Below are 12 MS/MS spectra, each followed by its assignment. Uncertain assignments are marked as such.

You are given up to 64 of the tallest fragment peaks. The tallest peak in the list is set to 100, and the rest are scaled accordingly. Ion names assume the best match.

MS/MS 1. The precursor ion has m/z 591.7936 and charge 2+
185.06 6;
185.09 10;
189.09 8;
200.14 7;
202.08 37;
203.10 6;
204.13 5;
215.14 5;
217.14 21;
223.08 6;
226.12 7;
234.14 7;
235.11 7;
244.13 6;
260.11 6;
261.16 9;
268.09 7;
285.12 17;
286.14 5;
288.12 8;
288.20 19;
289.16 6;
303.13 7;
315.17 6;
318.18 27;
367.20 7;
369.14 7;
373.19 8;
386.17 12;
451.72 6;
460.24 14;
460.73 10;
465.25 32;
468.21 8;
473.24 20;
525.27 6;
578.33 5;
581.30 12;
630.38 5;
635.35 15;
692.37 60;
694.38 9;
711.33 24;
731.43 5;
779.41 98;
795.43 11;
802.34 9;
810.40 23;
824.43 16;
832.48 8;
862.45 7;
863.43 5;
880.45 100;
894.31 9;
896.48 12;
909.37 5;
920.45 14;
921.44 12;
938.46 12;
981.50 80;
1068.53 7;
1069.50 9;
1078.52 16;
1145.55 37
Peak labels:
204.13  y2
217.14  a2
367.20  y3
373.19  b3
460.73  y9-H2O++
525.27  y5
711.33  y7
810.40  y8
920.45  y9-H2O
921.44  y9-NH3
938.46  y9
1069.50  y10
Plausible peptides:
* IMQVGEGTYGK [0.90]
Cleavages seen: 7 of 10
Taxon: Saccharomyces cerevisiae

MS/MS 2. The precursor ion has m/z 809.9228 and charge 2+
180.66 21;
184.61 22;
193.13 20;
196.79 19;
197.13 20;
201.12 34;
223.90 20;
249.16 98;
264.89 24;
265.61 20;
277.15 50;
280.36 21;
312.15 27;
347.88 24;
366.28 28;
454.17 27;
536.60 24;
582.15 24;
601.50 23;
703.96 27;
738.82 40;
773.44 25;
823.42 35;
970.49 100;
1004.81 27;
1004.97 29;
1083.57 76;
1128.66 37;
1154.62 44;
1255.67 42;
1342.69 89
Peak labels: no ion series assigned
Plausible peptides: not identified

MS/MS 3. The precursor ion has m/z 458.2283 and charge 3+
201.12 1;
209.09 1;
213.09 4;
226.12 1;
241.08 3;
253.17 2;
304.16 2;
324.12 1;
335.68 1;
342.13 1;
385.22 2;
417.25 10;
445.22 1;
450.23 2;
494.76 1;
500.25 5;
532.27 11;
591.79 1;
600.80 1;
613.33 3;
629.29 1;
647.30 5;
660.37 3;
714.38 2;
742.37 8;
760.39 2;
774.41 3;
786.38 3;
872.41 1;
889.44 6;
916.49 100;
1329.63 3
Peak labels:
445.22  b8++
742.37  b7-H2O
760.39  b7
872.41  b8-NH3
889.44  b8
Plausible peptides:
* TNLRSTSEYSSK [0.40]
* anything else [0.60]

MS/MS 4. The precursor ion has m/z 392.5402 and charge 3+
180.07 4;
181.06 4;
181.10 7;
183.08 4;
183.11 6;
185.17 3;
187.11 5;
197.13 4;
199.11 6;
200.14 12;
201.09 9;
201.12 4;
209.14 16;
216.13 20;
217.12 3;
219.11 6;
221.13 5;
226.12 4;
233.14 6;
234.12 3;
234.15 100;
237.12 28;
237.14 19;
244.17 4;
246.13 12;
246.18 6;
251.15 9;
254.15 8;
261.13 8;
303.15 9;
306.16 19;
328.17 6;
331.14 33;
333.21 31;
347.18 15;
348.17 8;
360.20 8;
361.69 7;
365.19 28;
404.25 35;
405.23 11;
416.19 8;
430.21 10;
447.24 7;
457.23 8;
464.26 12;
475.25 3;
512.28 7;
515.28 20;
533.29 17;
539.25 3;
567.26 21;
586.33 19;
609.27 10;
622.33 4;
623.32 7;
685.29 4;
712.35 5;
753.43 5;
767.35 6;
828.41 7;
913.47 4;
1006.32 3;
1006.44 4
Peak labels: no ion series assigned
Plausible peptides: unassigned

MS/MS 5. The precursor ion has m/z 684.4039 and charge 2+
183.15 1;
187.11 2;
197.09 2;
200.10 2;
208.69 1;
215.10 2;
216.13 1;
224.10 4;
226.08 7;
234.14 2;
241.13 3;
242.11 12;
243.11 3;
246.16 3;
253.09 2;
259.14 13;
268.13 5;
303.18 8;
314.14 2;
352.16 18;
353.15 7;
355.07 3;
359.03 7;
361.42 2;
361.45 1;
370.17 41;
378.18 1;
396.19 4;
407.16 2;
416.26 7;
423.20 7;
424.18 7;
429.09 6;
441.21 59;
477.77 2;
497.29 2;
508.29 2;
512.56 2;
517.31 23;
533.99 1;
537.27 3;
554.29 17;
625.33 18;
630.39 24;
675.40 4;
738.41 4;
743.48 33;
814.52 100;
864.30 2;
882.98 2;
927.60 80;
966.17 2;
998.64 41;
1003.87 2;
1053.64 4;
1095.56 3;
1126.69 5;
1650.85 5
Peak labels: no ion series assigned
Plausible peptides: none found

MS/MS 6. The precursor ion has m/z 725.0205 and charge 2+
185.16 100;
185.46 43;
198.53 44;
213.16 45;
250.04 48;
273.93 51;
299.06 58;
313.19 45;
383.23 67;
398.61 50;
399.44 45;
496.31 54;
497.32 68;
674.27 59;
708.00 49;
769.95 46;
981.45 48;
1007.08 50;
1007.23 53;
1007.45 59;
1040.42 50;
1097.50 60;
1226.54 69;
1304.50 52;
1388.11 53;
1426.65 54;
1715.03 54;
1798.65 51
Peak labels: no ion series assigned
Plausible peptides: unassigned

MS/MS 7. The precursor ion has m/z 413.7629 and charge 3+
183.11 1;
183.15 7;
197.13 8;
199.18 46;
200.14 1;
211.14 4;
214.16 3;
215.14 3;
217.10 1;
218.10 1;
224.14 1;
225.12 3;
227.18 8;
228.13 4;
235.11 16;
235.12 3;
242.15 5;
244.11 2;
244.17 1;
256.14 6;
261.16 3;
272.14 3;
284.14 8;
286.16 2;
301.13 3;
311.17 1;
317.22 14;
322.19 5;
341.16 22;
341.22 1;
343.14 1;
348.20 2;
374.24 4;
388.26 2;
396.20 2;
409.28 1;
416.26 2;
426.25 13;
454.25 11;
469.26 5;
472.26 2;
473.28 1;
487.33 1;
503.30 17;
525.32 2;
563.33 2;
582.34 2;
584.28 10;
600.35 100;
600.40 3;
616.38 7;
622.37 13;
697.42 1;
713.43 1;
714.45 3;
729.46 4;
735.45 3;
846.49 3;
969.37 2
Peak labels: no ion series assigned
Plausible peptides: not identified

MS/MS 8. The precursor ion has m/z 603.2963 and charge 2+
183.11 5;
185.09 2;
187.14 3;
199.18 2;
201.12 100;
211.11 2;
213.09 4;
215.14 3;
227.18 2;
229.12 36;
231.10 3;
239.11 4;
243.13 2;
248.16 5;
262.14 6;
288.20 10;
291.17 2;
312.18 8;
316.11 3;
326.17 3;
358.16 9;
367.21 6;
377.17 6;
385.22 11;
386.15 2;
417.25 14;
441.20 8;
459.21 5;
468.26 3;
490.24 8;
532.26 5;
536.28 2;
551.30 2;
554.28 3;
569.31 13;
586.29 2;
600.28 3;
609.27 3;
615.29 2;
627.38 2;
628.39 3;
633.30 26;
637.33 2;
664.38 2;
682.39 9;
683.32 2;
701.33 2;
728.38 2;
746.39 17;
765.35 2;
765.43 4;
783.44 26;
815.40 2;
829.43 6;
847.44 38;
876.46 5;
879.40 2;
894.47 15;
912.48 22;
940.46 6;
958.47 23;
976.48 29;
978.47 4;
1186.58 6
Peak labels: no ion series assigned
Plausible peptides: none found

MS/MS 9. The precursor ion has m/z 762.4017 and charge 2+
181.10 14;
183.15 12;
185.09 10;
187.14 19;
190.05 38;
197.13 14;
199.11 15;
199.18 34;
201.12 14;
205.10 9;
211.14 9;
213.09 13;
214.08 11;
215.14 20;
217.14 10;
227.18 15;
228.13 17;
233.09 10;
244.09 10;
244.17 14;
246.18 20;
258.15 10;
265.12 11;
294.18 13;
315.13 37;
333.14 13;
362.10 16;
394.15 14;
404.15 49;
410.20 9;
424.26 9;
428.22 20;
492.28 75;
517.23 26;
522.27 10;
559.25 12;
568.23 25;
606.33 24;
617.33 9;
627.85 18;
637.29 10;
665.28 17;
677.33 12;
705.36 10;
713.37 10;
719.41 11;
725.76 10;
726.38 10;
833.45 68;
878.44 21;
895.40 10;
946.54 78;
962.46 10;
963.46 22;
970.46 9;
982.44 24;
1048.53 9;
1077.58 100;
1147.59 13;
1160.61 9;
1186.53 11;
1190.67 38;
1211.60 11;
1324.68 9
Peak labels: no ion series assigned
Plausible peptides: no peptide assigned

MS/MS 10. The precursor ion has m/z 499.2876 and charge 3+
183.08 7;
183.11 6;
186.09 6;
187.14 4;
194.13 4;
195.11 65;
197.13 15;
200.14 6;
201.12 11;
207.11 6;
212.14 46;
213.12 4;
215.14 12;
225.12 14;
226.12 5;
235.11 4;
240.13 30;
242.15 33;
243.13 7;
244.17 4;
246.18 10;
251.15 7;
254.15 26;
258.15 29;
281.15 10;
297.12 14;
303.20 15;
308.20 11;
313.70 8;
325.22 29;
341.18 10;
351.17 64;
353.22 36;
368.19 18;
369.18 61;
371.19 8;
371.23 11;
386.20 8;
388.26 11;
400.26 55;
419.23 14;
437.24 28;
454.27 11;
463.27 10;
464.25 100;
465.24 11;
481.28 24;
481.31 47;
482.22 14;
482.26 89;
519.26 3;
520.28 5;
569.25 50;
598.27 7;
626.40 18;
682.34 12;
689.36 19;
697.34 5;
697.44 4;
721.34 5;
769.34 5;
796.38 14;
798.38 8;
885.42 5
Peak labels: no ion series assigned
Plausible peptides: no reliable match

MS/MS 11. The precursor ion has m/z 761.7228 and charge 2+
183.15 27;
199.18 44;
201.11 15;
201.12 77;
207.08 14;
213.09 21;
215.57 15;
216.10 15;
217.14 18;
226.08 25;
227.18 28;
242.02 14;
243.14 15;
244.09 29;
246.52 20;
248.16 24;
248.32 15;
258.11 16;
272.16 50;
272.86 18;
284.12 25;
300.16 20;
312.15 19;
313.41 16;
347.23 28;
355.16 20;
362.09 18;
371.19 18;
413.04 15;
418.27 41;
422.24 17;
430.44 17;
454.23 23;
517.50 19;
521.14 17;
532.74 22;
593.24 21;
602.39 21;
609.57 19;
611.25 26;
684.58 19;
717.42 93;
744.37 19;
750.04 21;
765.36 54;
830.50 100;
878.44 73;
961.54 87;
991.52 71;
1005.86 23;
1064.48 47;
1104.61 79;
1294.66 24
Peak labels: no ion series assigned
Plausible peptides: no peptide assigned

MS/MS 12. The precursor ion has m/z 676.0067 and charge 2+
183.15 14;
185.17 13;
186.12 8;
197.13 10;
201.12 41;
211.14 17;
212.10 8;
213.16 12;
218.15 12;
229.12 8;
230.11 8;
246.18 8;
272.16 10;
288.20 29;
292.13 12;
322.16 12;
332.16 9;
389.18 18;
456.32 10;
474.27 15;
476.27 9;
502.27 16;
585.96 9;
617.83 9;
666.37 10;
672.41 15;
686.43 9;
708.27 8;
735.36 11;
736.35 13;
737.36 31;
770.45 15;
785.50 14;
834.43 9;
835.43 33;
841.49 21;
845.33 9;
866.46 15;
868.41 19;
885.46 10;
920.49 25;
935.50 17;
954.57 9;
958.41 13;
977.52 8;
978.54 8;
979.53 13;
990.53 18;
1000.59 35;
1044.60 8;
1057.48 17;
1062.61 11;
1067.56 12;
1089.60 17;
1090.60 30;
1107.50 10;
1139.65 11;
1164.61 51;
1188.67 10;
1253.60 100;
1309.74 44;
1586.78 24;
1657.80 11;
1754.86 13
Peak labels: no ion series assigned
Plausible peptides: no reliable match

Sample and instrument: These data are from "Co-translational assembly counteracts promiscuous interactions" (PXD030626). The specimen is from Saccharomyces cerevisiae. Cleavage enzyme: trypsin. Which instrument? Orbitrap Fusion Lumos. Where isotope peaks gave a fragment's charge, it was converted to its singly charged m/z.